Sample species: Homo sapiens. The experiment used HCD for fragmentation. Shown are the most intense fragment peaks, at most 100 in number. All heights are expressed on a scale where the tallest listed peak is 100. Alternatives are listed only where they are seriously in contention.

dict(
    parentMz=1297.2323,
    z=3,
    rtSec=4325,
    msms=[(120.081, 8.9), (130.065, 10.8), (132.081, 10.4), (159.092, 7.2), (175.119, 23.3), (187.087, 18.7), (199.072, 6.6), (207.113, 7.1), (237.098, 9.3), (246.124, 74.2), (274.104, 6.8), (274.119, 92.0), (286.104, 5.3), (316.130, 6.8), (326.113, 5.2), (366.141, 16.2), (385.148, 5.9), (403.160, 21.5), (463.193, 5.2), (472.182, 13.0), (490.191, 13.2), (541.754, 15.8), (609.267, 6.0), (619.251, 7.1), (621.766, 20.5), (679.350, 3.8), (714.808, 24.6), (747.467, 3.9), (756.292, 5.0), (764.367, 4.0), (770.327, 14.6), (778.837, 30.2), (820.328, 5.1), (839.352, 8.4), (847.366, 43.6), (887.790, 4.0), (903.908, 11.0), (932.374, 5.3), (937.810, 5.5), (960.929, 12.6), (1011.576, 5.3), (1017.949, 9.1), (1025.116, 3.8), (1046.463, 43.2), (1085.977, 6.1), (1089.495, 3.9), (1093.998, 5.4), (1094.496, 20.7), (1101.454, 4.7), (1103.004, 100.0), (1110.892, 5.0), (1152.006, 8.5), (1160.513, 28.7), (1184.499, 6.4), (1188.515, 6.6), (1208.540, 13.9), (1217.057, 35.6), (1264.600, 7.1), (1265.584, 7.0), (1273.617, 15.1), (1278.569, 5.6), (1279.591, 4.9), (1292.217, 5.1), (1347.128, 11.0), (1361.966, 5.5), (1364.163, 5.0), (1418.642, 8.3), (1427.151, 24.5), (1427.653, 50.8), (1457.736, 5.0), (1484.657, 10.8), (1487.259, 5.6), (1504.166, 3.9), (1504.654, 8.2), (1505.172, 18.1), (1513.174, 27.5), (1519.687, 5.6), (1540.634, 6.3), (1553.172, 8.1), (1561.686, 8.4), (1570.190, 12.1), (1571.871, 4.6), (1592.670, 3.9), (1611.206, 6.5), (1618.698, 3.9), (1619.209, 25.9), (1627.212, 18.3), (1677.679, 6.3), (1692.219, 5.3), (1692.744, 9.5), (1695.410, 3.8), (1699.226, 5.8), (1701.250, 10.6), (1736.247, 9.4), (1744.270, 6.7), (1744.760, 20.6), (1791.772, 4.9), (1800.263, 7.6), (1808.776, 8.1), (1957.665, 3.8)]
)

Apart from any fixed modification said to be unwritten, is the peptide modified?
Reportable modification: yes; carbamidomethylation on C10 and carbamidomethylation on C23.

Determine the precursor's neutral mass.
3888.675 Da, i.e. (m/z − 1.00728) × 3.

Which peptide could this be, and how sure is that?
SWESFNNGDC(+57.02)FILDLGNNIHQWC(+57.02)GSNSNRYER (firm)

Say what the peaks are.
120.081  imm. F
159.092  imm. W
175.119  y1
246.124  a2
274.119  b2
316.130  internal-WE
385.148  b3-H2O
403.160  b3
463.193  internal-SFNN
472.182  b4-H2O
490.191  b4
541.754  y9++
619.251  b5-H2O
621.766  y10++
714.808  y11++
770.327  y12-NH3++
778.837  y12++
847.366  y13++
903.908  y14++
960.929  y15++
1017.949  y16++
1046.463  y17++
1093.998  y18-H2O++
1094.496  y18-NH3++
1103.004  y18++
1152.006  y19-NH3++
1160.513  y19++
1208.540  y20-NH3++
1217.057  y20++
1264.600  y21-H2O++
1347.128  y22++
1418.642  y23-NH3++
1427.151  y23++
1427.653  y23++ 13C
1484.657  y24++
1504.166  y25-H2O++
1504.654  y25-NH3++
1513.174  y25++
1561.686  y26-NH3++
1570.190  y26++
1618.698  y27-NH3++
1627.212  y27++
1692.219  y28-NH3++
1744.270  y29++
1744.760  y29++ 13C
1800.263  y30-NH3++
1808.776  y30++

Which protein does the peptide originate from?
Gelsolin (GSN, P06396), residues 206 to 237.

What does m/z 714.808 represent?
At m/z 714.808 the ion is y11++, which denotes the last 11 residues (WCGSNSNRYER), charge 2+.

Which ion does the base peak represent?
Ion y18++ is the peak at m/z 1103.004: the last 18 residues (LGNNIHQWCGSNSNRYER), charge 2+.

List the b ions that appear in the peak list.
b2, b3 and b4.